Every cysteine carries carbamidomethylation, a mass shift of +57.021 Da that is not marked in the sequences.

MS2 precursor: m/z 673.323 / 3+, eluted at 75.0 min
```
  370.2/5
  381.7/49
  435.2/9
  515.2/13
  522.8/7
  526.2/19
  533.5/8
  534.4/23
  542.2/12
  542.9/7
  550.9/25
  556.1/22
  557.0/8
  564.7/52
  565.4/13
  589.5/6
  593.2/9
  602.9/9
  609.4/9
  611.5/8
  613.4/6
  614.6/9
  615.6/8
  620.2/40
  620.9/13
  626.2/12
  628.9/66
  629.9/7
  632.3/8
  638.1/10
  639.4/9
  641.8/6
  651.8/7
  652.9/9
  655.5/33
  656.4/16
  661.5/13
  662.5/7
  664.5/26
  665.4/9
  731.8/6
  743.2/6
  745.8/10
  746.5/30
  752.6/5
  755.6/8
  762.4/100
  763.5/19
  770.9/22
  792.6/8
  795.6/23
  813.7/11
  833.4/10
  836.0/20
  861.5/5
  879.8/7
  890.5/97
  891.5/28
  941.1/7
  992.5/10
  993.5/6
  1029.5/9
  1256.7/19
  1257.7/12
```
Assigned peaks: y3 (435.2); y4 (534.4); y5 (665.4); y6 (762.4); y6²⁺ (381.7); y7 (833.4); y8 (890.5); y11²⁺ (632.3); y13²⁺ (746.5); b6 (755.6); b8 (1029.5); b8²⁺ (515.2); b9²⁺ (564.7); b11 (1256.7); b11²⁺ (628.9); b14²⁺ (792.6); b15²⁺ (836.0); b5-NH3 (609.4); y6+i (763.5); y8+i (891.5); b11+i (1257.7)
Candidates:
- K(+8.01)EFNVECNVGAPMVSYR(+10.01)	99%
Mods: a heavy SILAC label on K1 and a heavy SILAC label on R17
Calculated mass: 2016.9516 Da
Explained intensity: 54%
Bond coverage: 10 of 16
From protein: Elongation factor G (fusA, A6QEJ9)
Organism: Staphylococcus aureus
Observed mass: 2016.947 Da
Residues the ladder does not order: K1-N4, V5-E6, C7-N8, Y16-R17

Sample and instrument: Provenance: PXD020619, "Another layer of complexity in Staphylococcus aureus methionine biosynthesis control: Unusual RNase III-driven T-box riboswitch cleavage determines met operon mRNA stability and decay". The sample was obtained from Staphylococcus aureus subsp. aureus str. Newman. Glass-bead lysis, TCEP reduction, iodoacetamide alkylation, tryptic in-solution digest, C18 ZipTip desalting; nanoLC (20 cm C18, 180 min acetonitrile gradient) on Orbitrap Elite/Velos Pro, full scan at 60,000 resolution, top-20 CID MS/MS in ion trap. Protease for the digest: trypsin. Fragmentation technique: CID. MS2 resolution: low (0.5 m/z tolerance).